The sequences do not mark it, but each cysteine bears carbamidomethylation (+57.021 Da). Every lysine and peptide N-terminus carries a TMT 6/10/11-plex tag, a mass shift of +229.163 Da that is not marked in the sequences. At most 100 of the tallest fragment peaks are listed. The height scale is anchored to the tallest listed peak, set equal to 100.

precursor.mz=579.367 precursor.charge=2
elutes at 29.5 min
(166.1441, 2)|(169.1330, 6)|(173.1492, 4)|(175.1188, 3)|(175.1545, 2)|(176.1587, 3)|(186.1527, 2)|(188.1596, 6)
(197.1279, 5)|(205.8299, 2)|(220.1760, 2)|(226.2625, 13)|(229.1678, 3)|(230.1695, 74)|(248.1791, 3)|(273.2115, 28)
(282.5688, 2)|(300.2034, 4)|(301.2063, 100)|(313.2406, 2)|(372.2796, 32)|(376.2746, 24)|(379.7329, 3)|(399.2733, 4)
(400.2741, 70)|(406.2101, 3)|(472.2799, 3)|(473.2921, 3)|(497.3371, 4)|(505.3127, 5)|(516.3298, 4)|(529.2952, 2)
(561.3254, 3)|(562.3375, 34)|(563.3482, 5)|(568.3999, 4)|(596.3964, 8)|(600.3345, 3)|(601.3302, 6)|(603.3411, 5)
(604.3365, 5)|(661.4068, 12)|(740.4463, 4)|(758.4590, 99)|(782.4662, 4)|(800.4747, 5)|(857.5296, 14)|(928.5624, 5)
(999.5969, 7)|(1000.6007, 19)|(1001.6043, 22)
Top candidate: AVPVGEK [very high, 99%]
Monoisotopic mass: 1156.7222 Da | Matched intensity: 77% | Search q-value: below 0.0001 | Protein match: Melanotransferrin (MELTF, P08582)
Peak annotations:
- internal VP-28, 169.1330
- internal VP, 197.1279
- intact tag, 230.1695
- a1, 273.2115
- b1, 301.2063
- a2, 372.2796
- y1, 376.2746
- y5^2, 379.7329
- b2, 400.2741
- y2, 505.3127
- y3, 562.3375
- a4, 568.3999
- b4, 596.3964
- y4, 661.4068
- y5-18, 740.4463
- y5, 758.4590
- b6, 782.4662
- y6, 857.5296

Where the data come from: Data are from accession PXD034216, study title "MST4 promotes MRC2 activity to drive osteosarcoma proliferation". The sample was obtained from Homo sapiens. Sample conditions: strain: SaOS-2; material: osteosarcoma cells; tmt mix: MST4 overexpression and empty vector control, three replicates each. Proteolysis was carried out with trypsin. Fragmentation: HCD; instrument: Orbitrap Fusion.